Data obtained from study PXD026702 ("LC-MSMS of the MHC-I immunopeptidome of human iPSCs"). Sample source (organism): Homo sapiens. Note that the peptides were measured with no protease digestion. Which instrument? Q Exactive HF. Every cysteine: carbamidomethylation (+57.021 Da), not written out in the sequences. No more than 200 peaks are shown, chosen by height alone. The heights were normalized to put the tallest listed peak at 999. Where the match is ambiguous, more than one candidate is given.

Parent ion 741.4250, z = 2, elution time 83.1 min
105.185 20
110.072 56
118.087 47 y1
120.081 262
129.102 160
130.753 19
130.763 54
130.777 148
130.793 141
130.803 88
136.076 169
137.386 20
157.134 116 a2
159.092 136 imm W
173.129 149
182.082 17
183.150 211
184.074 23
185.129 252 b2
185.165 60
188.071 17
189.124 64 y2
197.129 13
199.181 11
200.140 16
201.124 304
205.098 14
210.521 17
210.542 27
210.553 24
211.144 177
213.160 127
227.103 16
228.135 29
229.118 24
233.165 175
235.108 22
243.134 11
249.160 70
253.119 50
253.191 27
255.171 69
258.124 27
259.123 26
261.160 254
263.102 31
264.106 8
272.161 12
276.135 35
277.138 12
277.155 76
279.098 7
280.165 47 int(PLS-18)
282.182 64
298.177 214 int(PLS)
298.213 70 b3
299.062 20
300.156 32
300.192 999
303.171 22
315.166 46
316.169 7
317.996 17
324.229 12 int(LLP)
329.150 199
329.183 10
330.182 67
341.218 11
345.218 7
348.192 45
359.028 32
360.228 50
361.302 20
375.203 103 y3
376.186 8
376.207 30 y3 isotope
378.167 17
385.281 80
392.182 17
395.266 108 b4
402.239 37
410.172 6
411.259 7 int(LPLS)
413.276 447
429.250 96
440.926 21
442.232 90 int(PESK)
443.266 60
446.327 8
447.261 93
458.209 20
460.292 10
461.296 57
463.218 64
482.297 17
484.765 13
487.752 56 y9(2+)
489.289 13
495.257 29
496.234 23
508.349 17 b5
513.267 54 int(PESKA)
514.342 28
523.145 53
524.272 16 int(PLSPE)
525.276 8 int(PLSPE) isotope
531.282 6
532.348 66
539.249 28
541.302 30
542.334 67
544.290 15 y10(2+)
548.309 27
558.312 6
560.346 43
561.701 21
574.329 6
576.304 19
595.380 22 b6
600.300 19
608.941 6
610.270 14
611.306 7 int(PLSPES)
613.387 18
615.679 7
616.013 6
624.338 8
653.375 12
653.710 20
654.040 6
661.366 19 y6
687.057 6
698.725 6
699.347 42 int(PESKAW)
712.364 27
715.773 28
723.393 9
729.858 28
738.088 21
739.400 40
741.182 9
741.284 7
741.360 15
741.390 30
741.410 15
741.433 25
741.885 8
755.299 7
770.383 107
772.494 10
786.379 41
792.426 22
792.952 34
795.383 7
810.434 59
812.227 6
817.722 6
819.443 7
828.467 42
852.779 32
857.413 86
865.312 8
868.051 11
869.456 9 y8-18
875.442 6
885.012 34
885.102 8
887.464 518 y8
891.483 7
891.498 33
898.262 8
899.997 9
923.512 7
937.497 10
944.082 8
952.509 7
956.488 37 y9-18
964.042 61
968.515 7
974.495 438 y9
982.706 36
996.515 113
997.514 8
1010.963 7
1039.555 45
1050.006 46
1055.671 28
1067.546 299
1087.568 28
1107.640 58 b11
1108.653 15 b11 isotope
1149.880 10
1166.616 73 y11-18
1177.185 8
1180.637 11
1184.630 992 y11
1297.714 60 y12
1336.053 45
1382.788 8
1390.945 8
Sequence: ALLPLSPESKAWAV, very strong
PTMs: none; Theoretical neutral mass: 1480.8290 Da; Precursor mass error: +4.4 ppm; Cleavages seen: 9 of 13; Neutral mass: 1480.835 Da; Stretches of unproven order: A1-L2, P7-E8, S9-A11